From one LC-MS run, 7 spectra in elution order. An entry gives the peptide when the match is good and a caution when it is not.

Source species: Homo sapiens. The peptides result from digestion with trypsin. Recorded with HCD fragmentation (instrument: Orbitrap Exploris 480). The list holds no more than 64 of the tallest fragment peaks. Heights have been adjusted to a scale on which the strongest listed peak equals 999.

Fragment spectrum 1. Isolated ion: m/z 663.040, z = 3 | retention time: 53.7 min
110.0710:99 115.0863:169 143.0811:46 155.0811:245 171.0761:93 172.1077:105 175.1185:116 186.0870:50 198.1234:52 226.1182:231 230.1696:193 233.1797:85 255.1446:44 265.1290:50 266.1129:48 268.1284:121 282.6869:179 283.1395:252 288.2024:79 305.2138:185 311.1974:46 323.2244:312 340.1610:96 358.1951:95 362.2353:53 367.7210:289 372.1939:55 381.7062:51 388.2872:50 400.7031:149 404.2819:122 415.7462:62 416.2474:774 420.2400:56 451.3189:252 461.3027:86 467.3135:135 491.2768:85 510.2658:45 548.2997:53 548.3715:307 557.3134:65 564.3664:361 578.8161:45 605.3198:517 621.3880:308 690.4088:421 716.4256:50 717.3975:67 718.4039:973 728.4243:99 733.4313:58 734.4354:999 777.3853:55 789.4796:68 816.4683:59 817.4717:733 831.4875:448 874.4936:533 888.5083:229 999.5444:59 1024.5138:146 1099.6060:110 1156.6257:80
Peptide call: [TMTpro]-GEGGIVGPQGPP[Oxidation]GP[Oxidation]K[TMTpro] [0.90]
Explained peaks:
110.0710 99 ?
115.0863 169 ?
143.0811 46 internal P[Oxidation]G-CO
155.0811 245 internal GP
171.0761 93 internal P[Oxidation]G
172.1077 105 ?
175.1185 116 ?
186.0870 50 internal QG
198.1234 52 internal PQ-CO
226.1182 231 internal PQ
230.1696 193 ?
233.1797 85 ?
255.1446 44 ?
265.1290 50 ?
266.1129 48 ?
268.1284 121 internal GPP[Oxidation]
282.6869 179 y2²⁺
283.1395 252 internal GPQ
288.2024 79 ?
305.2138 185 cleaved tag
311.1974 46 y3²⁺
323.2244 312 ?
340.1610 96 internal GPQG
358.1951 95 ?
362.2353 53 b1
367.7210 289 y4²⁺
372.1939 55 ?
381.7062 51 ?
388.2872 50 ?
400.7031 149 ?
404.2819 122 ?
415.7462 62 ?
416.2474 774 y5²⁺
420.2400 56 ?
451.3189 252 y1
461.3027 86 ?
467.3135 135 ?
491.2768 85 b2
510.2658 45 ?
548.2997 53 b3
548.3715 307 ?
557.3134 65 y8²⁺
564.3664 361 y2
578.8161 45 ?
605.3198 517 b4
621.3880 308 y3
690.4088 421 a5
716.4256 50 y4-H2O
717.3975 67 ?
718.4039 973 b5
728.4243 99 ?
733.4313 58 ?
734.4354 999 y4
777.3853 55 ?
789.4796 68 a6
816.4683 59 ?
817.4717 733 b6
831.4875 448 y5
874.4936 533 b7
888.5083 229 y6
999.5444 59 y7-NH3
1024.5138 146 ?
1099.6060 110 b9
1156.6257 80 b10

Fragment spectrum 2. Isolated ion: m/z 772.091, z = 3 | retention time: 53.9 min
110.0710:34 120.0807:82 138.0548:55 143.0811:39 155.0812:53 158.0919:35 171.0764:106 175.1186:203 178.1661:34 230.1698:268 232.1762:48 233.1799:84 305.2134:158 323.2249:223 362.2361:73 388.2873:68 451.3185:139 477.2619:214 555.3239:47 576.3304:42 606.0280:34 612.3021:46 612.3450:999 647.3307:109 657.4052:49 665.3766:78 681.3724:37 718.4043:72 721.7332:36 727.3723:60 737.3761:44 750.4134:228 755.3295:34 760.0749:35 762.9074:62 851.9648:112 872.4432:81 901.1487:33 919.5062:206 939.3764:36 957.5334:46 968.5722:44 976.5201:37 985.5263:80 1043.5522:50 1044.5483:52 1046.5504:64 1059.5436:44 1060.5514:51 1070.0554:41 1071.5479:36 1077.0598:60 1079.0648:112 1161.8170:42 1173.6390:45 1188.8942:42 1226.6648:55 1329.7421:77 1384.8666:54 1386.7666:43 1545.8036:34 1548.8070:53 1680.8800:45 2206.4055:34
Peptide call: [TMTpro]-GDP[Oxidation]GPAGLP[Oxidation]GK[TMTpro]DGPP[Oxidation]GLR [0.70]
Explained peaks:
110.0710 34 ?
120.0807 82 ?
138.0548 55 ?
143.0811 39 internal P[Oxidation]G-CO
155.0812 53 internal GP
158.0919 35 y1-NH3
171.0764 106 internal P[Oxidation]G
175.1186 203 y1
178.1661 34 ?
230.1698 268 ?
232.1762 48 ?
233.1799 84 ?
305.2134 158 cleaved tag
323.2249 223 ?
362.2361 73 b1
388.2873 68 ?
451.3185 139 ?
477.2619 214 b2
555.3239 47 y5
576.3304 42 ?
606.0280 34 ?
612.3021 46 ?
612.3450 999 y6
647.3307 109 b4
657.4052 49 ?
665.3766 78 y10²⁺
681.3724 37 ?
718.4043 72 internal P[Oxidation]GK[TMTpro]D
721.7332 36 ?
727.3723 60 y7
737.3761 44 ?
750.4134 228 ?
755.3295 34 ?
760.0749 35 ?
762.9074 62 ?
851.9648 112 b12²⁺
872.4432 81 b7
901.1487 33 ?
919.5062 206 y16²⁺
939.3764 36 ?
957.5334 46 a8
968.5722 44 ?
976.5201 37 b15-H2O²⁺
985.5263 80 b8
1043.5522 50 ?
1044.5483 52 ?
1046.5504 64 ?
1059.5436 44 ?
1060.5514 51 ?
1070.0554 41 ?
1071.5479 36 ?
1077.0598 60 ?
1079.0648 112 ?
1161.8170 42 ?
1173.6390 45 ?
1188.8942 42 ?
1226.6648 55 ?
1329.7421 77 y10
1384.8666 54 ?
1386.7666 43 ?
1545.8036 34 ?
1548.8070 53 ?
1680.8800 45 ?
2206.4055 34 ?

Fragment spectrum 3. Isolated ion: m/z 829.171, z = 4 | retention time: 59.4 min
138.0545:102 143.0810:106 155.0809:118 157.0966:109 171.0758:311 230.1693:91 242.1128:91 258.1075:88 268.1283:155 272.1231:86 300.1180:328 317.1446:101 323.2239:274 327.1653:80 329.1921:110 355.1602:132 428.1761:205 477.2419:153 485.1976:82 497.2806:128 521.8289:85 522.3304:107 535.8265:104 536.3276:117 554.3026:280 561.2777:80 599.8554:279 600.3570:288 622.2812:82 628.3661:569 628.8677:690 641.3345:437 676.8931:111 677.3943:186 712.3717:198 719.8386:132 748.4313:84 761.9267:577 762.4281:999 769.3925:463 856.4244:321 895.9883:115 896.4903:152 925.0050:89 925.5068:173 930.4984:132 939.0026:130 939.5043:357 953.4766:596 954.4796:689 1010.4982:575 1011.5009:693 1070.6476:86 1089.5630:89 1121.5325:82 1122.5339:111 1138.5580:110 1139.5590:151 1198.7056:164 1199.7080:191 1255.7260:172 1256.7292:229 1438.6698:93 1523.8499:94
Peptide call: [TMTpro]-GHRGFSGLQGPPGPPGSPGEQGPSGASGPAGPR via the M+2 peak [0.90]
Explained peaks:
138.0545 102 ?
143.0810 106 ?
155.0809 118 ?
157.0966 109 ?
171.0758 311 ?
230.1693 91 ?
242.1128 91 internal PGS
258.1075 88 ?
268.1283 155 ?
272.1231 86 ?
300.1180 328 ?
317.1446 101 ?
323.2239 274 ?
327.1653 80 ?
329.1921 110 y3
355.1602 132 ?
428.1761 205 ?
477.2419 153 y11²⁺
485.1976 82 ?
497.2806 128 y5
521.8289 85 ?
522.3304 107 ?
535.8265 104 ?
536.3276 117 ?
554.3026 280 y6
561.2777 80 ?
599.8554 279 ?
600.3570 288 ?
622.2812 82 ?
628.3661 569 ?
628.8677 690 ?
641.3345 437 y7
676.8931 111 ?
677.3943 186 ?
712.3717 198 y8
719.8386 132 ?
748.4313 84 ?
761.9267 577 ?
762.4281 999 ?
769.3925 463 y9
856.4244 321 y10
895.9883 115 ?
896.4903 152 ?
925.0050 89 ?
925.5068 173 ?
930.4984 132 ?
939.0026 130 ?
939.5043 357 ?
953.4766 596 y11
954.4796 689 y11 M+1
1010.4982 575 y12
1011.5009 693 y12 M+1
1070.6476 86 ?
1089.5630 89 ?
1121.5325 82 y13-NH3
1122.5339 111 y13-NH3 M+1
1138.5580 110 y13
1139.5590 151 y13 M+1
1198.7056 164 ?
1199.7080 191 ?
1255.7260 172 ?
1256.7292 229 ?
1438.6698 93 ?
1523.8499 94 ?

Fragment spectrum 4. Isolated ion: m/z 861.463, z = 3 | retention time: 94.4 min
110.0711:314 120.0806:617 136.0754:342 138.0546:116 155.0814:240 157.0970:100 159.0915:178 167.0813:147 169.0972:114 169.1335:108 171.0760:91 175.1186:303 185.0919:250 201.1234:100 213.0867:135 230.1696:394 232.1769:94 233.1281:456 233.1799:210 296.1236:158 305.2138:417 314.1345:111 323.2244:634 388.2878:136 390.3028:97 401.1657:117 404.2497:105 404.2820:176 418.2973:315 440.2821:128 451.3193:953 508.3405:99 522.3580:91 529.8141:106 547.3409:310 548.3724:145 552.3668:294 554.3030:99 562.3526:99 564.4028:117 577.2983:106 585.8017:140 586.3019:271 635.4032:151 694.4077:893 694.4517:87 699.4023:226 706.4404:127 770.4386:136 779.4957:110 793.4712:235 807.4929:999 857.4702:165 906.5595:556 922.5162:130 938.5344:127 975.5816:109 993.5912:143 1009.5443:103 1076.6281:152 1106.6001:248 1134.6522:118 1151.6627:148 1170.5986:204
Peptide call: [TMTpro]-LEFIVSTGPYPSESAM[Oxidation]TK[TMTpro] via the M+1 peak [0.99]
Explained peaks:
110.0711 314 ?
120.0806 617 immonium F
136.0754 342 immonium Y
138.0546 116 ?
155.0814 240 internal GP
157.0970 100 internal PS-CO
159.0915 178 ?
167.0813 147 internal PS-H2O
169.0972 114 ?
169.1335 108 ?
171.0760 91 ?
175.1186 303 ?
185.0919 250 internal PS
201.1234 100 ?
213.0867 135 ?
230.1696 394 ?
232.1769 94 ?
233.1281 456 ?
233.1799 210 ?
296.1236 158 internal PSE-H2O
305.2138 417 cleaved tag
314.1345 111 internal PSE
323.2244 634 ?
388.2878 136 ?
390.3028 97 a1
401.1657 117 internal PSES
404.2497 105 ?
404.2820 176 ?
418.2973 315 b1
440.2821 128 ?
451.3193 953 y1
508.3405 99 ?
522.3580 91 ?
529.8141 106 ?
547.3409 310 b2
548.3724 145 ?
552.3668 294 y2
554.3030 99 ?
562.3526 99 ?
564.4028 117 ?
577.2983 106 ?
585.8017 140 y8²⁺
586.3019 271 y8²⁺ M+1
635.4032 151 y3-CH4SO
694.4077 893 b3
694.4517 87 ?
699.4023 226 y3
706.4404 127 y4-CH4SO
770.4386 136 y4
779.4957 110 a4
793.4712 235 y5-CH4SO
807.4929 999 b4
857.4702 165 y5
906.5595 556 b5
922.5162 130 y6-CH4SO
938.5344 127 ?
975.5816 109 b6-H2O
993.5912 143 b6
1009.5443 103 y7-CH4SO
1076.6281 152 b7-H2O
1106.6001 248 y8-CH4SO
1134.6522 118 ?
1151.6627 148 b8
1170.5986 204 y8

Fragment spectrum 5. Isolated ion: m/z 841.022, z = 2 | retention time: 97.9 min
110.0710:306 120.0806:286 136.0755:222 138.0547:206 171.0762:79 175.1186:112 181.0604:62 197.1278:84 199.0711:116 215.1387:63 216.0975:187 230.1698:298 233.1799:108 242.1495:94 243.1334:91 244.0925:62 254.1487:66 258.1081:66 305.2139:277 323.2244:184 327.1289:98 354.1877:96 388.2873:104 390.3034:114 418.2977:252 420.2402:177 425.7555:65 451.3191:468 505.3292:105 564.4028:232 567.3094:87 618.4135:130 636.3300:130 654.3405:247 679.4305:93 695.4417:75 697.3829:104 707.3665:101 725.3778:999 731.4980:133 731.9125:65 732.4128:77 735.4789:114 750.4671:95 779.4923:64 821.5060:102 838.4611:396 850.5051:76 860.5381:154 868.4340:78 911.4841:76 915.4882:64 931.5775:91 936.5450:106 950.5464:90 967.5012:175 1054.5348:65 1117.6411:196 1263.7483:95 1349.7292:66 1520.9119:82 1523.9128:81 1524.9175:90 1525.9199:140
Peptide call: [TMTpro]-LSLLEAADLK[TMTpro] [0.99]
Explained peaks:
110.0710 306 ?
120.0806 286 ?
136.0755 222 ?
138.0547 206 ?
171.0762 79 ?
175.1186 112 ?
181.0604 62 ?
197.1278 84 ?
199.0711 116 ?
215.1387 63 ?
216.0975 187 ?
230.1698 298 ?
233.1799 108 ?
242.1495 94 ?
243.1334 91 ?
244.0925 62 ?
254.1487 66 ?
258.1081 66 internal AAD
305.2139 277 cleaved tag
323.2244 184 ?
327.1289 98 ?
354.1877 96 ?
388.2873 104 ?
390.3034 114 a1
418.2977 252 b1
420.2402 177 ?
425.7555 65 ?
451.3191 468 y1
505.3292 105 b2
564.4028 232 y2
567.3094 87 ?
618.4135 130 b3
636.3300 130 ?
654.3405 247 ?
679.4305 93 y3
695.4417 75 ?
697.3829 104 ?
707.3665 101 ?
725.3778 999 ?
731.4980 133 b4
731.9125 65 ?
732.4128 77 ?
735.4789 114 ?
750.4671 95 y4
779.4923 64 ?
821.5060 102 y5
838.4611 396 ?
850.5051 76 ?
860.5381 154 b5
868.4340 78 ?
911.4841 76 ?
915.4882 64 ?
931.5775 91 b6
936.5450 106 ?
950.5464 90 y6
967.5012 175 ?
1054.5348 65 ?
1117.6411 196 b8
1263.7483 95 y9
1349.7292 66 ?
1520.9119 82 ?
1523.9128 81 ?
1524.9175 90 ?
1525.9199 140 ?

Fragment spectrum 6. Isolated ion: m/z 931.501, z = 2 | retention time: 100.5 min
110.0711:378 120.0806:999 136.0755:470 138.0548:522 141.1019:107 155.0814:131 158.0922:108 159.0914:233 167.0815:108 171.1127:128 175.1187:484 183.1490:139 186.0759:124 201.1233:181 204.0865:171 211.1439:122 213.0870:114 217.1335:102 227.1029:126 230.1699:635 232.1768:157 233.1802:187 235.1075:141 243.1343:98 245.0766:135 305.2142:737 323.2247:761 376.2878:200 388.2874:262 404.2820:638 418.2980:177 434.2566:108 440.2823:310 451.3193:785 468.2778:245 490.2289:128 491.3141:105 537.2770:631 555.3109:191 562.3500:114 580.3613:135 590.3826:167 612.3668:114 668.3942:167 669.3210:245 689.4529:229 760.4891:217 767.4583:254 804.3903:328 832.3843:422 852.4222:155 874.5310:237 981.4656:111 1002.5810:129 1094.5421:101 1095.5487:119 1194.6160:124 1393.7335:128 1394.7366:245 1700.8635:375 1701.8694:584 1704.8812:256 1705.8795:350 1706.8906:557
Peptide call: [TMTpro]-YSLVLELSDSGAFR via the M+1 peak [0.99]
Explained peaks:
110.0711 378 ?
120.0806 999 immonium F
136.0755 470 immonium Y
138.0548 522 ?
141.1019 107 ?
155.0814 131 ?
158.0922 108 y1-NH3
159.0914 233 ?
167.0815 108 ?
171.1127 128 ?
175.1187 484 y1
183.1490 139 ?
186.0759 124 ?
201.1233 181 ?
204.0865 171 ?
211.1439 122 ?
213.0870 114 ?
217.1335 102 ?
227.1029 126 ?
230.1699 635 ?
232.1768 157 ?
233.1802 187 ?
235.1075 141 ?
243.1343 98 ?
245.0766 135 ?
305.2142 737 cleaved tag
323.2247 761 ?
376.2878 200 ?
388.2874 262 ?
404.2820 638 ?
418.2980 177 ?
434.2566 108 ?
440.2823 310 a1
451.3193 785 ?
468.2778 245 b1
490.2289 128 ?
491.3141 105 ?
537.2770 631 y5
555.3109 191 b2
562.3500 114 ?
580.3613 135 ?
590.3826 167 ?
612.3668 114 ?
668.3942 167 b3
669.3210 245 ?
689.4529 229 ?
760.4891 217 ?
767.4583 254 b4
804.3903 328 ?
832.3843 422 ?
852.4222 155 y8
874.5310 237 ?
981.4656 111 y9
1002.5810 129 ?
1094.5421 101 y10
1095.5487 119 y10 M+1
1194.6160 124 ?
1393.7335 128 y13
1394.7366 245 y13 M+1
1700.8635 375 ?
1701.8694 584 ?
1704.8812 256 ?
1705.8795 350 ?
1706.8906 557 ?

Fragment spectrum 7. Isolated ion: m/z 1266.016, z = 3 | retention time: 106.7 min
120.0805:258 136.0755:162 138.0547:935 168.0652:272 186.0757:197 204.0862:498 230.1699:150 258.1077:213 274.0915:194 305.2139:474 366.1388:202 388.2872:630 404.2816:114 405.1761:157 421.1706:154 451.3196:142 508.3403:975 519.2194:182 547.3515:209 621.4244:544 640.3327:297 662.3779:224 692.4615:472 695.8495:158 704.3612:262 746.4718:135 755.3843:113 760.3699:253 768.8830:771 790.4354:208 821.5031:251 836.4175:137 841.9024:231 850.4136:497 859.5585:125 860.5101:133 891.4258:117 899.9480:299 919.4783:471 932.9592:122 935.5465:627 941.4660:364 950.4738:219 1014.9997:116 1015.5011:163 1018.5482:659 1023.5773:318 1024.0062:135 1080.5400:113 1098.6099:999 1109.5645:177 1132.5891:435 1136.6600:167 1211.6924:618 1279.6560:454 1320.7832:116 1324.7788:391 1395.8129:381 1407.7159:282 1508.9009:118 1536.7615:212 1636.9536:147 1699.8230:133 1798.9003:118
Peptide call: NK[TMTpro]DQEVNFQEYVTFLGALALIYNEALK[TMTpro]G [0.98]
Explained peaks:
120.0805 258 immonium F
136.0755 162 immonium Y
138.0547 935 ?
168.0652 272 ?
186.0757 197 ?
204.0862 498 ?
230.1699 150 ?
258.1077 213 internal QE
274.0915 194 ?
305.2139 474 cleaved tag
366.1388 202 ?
388.2872 630 ?
404.2816 114 ?
405.1761 157 internal FQE
421.1706 154 internal QEY
451.3196 142 ?
508.3403 975 y2
519.2194 182 internal NFQE
547.3515 209 b2
621.4244 544 y3
640.3327 297 b8²⁺
662.3779 224 b3
692.4615 472 y4
695.8495 158 b9-NH3²⁺
704.3612 262 b9²⁺
746.4718 135 internal EALK[TMTpro]
755.3843 113 ?
760.3699 253 b10-NH3²⁺
768.8830 771 b10²⁺
790.4354 208 b4
821.5031 251 y5
836.4175 137 ?
841.9024 231 b11-NH3²⁺
850.4136 497 b11²⁺
859.5585 125 ?
860.5101 133 ?
891.4258 117 ?
899.9480 299 b12²⁺
919.4783 471 b5
932.9592 122 ?
935.5465 627 y6
941.4660 364 b13-H2O²⁺
950.4738 219 b13²⁺
1014.9997 116 b14-H2O²⁺
1015.5011 163 b14-NH3²⁺
1018.5482 659 b6
1023.5773 318 ?
1024.0062 135 b14²⁺
1080.5400 113 b15²⁺
1098.6099 999 y7
1109.5645 177 ?
1132.5891 435 b7
1136.6600 167 ?
1211.6924 618 y8
1279.6560 454 b8
1320.7832 116 ?
1324.7788 391 y9
1395.8129 381 y10
1407.7159 282 b9
1508.9009 118 y11
1536.7615 212 b10
1636.9536 147 y13
1699.8230 133 b11
1798.9003 118 b12